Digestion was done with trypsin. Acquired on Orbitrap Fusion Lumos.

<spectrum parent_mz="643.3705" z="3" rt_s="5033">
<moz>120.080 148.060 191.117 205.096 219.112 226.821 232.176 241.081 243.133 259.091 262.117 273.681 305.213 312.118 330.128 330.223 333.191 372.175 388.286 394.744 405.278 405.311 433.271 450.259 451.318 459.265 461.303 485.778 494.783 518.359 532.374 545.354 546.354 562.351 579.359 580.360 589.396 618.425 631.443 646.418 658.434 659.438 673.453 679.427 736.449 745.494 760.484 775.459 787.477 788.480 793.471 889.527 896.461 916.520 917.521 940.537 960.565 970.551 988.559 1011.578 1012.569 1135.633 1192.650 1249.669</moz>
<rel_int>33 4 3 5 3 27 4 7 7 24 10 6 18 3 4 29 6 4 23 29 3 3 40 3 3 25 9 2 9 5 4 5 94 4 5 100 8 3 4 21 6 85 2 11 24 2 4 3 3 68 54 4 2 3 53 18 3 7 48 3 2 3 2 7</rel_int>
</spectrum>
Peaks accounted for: 120.080 (imm F); 148.060 (y1); 191.117 (AF-28 internal); 205.096 (FG internal); 219.112 (AF internal); 241.081 (EE-18 internal); 243.133 (LE internal); 259.091 (EE internal); 262.117 (FGG internal); 305.213 (intact tag); 312.118 (EEA-18 internal); 330.128 (EEA internal); 372.175 (LEE internal); 405.278 (a1); 433.271 (b1); 518.359 (a2); 532.374 (VK[TMTpro] internal); 546.354 (b2); 562.351 (y2-18); 580.360 (y2); 589.396 (GVK[TMTpro] internal); 631.443 (a3); 646.418 (GGVK[TMTpro] internal); 659.438 (b3); 679.427 (y3); 736.449 (y4); 760.484 (a4); 775.459 (y5-18); 788.480 (b4); 793.471 (y5); 889.527 (a5); 917.521 (b5); 940.537 (y6); 960.565 (a6); 970.551 (b6-18); 988.559 (b6); 1011.578 (y7); 1135.633 (b7); 1192.650 (b8); 1249.669 (b9)
Matches:
1) [TMTpro]-QLLEEAFGGVK[TMTpro]E | 99%
Modifications: a TMTpro tag on the N-terminus and a TMTpro tag on K11; Theoretical neutral mass: 1927.0912 Da; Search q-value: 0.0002; Order taken from the database: none